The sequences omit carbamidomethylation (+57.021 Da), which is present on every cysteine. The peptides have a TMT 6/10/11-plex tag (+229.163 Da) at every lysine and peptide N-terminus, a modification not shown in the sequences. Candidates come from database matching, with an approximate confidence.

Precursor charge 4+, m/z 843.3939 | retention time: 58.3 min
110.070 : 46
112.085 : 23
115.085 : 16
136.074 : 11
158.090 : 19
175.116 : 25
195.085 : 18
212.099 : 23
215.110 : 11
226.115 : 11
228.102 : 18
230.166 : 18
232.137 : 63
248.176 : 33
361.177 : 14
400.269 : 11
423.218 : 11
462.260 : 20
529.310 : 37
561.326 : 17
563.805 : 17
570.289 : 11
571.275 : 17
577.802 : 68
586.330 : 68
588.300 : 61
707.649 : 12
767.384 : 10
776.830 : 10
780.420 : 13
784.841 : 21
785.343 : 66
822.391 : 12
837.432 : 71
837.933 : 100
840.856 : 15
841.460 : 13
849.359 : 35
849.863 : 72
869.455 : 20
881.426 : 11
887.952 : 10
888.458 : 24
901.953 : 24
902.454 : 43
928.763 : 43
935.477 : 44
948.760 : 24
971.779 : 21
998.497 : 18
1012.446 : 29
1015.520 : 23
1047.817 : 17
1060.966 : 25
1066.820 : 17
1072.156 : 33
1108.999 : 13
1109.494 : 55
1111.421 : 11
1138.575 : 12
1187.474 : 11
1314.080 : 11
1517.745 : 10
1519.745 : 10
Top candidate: GLEGPWERPPPLDEPQRDGNS(-h2o)EDQVEGR
Confidence in the match: doubtful
Other candidates: GLEGPWERPPPLDEPQRD(-h2o)GNSEDQVEGR - doubtful; GLEGPWERPPPLDEPQRDGNSED(-h2o)QVEGR - doubtful
Too few site-determining ions to place the modification firmly.
Measured neutral mass: 3369.546 Da
Fragment annotation, assuming the first:
* 837.933 = b13^2 M+1
* 837.432 = b13^2
* 586.330 = b4
* 577.802 = b8^2
* 232.137 = y2
* 588.300 = y5
* 902.454 = b14^2 M+1
* 529.310 = b3
* 849.359 = y15^2
* 175.116 = y1
* 901.953 = b14^2
* 112.085 = immonium R-17
* 784.841 = y14^2
* 869.455 = b6
* 158.090 = y1-17
* 230.166 = tag ion
* 998.497 = b7
* 571.275 = y5-17
* 840.856 = y15-17^2
* 361.177 = y3
* 841.460 = a6
* 1108.999 = y20^2
* 400.269 = b2
* 423.218 = internal PPLD
* 215.110 = y2-17
* 570.289 = y5-18
* 1187.474 = y11

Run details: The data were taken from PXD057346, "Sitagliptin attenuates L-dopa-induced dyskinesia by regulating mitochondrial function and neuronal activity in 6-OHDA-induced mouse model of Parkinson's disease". This sample is of Mus musculus origin. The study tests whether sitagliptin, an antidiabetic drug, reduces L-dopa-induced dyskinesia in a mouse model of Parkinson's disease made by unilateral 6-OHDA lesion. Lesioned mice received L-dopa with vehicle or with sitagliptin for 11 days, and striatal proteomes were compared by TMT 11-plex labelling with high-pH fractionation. Conditions of this sample: run type: fraction series; material: striatum; mixed conditions: vehicle + L-dopa and sitagliptin + L-dopa; fraction: fraction 03. Digest: trypsin. The fragmentation method was HCD, and the measurements were made on Orbitrap Exploris 240.